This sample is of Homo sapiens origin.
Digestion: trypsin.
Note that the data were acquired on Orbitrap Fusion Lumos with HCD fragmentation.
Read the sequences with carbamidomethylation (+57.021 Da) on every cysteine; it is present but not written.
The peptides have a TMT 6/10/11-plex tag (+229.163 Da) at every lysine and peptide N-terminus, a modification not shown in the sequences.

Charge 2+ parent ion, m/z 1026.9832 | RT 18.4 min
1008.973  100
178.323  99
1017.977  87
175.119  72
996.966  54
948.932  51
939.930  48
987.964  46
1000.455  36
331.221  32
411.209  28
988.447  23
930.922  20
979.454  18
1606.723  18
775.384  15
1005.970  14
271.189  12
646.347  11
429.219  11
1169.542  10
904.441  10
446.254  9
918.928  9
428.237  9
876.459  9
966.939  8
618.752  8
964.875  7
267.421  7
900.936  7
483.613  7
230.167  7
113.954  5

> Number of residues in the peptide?
The peptide has 13 residues.

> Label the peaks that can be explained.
{"175.119": "y1", "331.221": "y2", "446.254": "y3", "646.347": "b3", "775.384": "b4", "904.441": "b5", "1169.542": "b7", "939.930": "b12^2", "428.237": "y3-18", "429.219": "y3-17", "930.922": "b12-18^2", "1017.977": "precursor-18^2"}

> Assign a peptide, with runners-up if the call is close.
1. RMEEEQHHWDDRR (prob. 99%)

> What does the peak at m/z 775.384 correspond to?
The m/z 775.384 peak is b4, meaning the first 4 residues (RMEE), charge 1+.

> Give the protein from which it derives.
Zinc finger RNA-binding protein (ZFR, Q96KR1), residues 670 to 682.

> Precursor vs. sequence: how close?
The error is -1.4 ppm, given a calculated m/z of 1026.9846.

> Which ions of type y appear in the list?
y1, y2 and y3.